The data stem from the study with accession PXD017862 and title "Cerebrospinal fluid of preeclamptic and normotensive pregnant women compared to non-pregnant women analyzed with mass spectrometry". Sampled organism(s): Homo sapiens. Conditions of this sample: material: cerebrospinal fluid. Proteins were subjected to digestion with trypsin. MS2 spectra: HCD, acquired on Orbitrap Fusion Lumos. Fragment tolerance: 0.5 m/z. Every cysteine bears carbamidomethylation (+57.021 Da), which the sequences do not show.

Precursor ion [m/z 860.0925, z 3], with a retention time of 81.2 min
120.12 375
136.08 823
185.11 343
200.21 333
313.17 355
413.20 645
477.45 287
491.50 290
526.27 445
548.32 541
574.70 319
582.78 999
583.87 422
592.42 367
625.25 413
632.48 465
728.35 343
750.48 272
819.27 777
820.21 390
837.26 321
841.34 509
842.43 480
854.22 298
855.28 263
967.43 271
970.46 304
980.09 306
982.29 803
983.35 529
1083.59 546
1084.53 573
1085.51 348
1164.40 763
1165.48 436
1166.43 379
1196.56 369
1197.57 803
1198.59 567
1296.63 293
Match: none found
Observed mass: 2577.256 Da